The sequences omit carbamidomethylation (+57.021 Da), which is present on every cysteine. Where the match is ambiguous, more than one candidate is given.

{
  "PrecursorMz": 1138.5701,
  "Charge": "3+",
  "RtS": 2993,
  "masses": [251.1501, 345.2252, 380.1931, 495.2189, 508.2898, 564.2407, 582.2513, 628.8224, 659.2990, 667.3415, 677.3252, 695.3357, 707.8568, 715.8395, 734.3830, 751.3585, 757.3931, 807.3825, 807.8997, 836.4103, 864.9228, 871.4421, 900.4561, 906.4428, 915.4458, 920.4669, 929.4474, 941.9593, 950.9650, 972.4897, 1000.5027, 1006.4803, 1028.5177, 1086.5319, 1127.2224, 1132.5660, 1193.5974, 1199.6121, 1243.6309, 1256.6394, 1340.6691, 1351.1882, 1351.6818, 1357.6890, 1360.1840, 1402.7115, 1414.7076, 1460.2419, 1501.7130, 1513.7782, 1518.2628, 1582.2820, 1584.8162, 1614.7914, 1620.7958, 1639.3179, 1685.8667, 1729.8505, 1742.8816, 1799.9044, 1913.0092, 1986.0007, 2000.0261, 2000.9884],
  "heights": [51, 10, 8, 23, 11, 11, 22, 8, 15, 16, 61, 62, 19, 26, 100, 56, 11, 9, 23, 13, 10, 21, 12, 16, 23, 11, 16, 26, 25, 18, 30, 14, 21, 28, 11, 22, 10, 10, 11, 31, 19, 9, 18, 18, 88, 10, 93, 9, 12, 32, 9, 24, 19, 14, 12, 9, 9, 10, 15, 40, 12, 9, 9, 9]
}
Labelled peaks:
b2: 251.15
y3: 345.23
b3: 380.19
b4: 495.22
y4: 508.29
b5-H2O: 564.24
b5: 582.25
y11 2+: 628.82
b11 2+: 659.30
a6: 667.34
b6-H2O: 677.33
b6: 695.34
y13 2+: 707.86
b12 2+: 715.84
y6: 734.38
b13 2+: 751.36
y14 2+: 757.39
b14 2+: 807.90
b15 2+: 836.41
b16 2+: 864.92
y7: 871.44
y18 2+: 900.46
b17-H2O 2+: 906.44
b17 2+: 915.45
b8: 929.45
b18-H2O 2+: 941.96
b18 2+: 950.97
y8: 972.49
b19 2+: 1000.50
b9: 1028.52
y9: 1086.53
prec-H2O 3+: 1132.57
y23 2+: 1193.60
y10: 1199.61
y11: 1256.64
b26 2+: 1340.67
y26-H2O 2+: 1351.19
y26-NH3 2+: 1351.68
y12: 1357.69
y26 2+: 1360.18
y13: 1414.71
y28 2+: 1460.24
b13: 1501.71
y14: 1513.78
y30 2+: 1582.28
y15: 1584.82
b14: 1614.79
y16: 1685.87
y17: 1742.88
y18: 1799.90
Shortlist:
#1 HIEDSIPHVCELALGGTAVGTGLNTHPEYAVR (prob. 99%)
Modifications: only the fixed ones
Explained intensity: 90%
Backbone bonds with an ion: 25 of 31
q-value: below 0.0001
Protein match: Fumarate hydratase class II (fumC, Q7N4H8)
Protein positions: 214-245
Species: Photorhabdus laumondii
Stretches of unproven order: H1-I2, P7-H8, C10-E11, P27-E28, A30-R32

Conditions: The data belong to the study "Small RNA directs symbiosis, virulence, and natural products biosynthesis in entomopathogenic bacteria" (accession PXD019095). The sample under study is from Photorhabdus laumondii. Digestion was done with trypsin. Instrument = Q Exactive.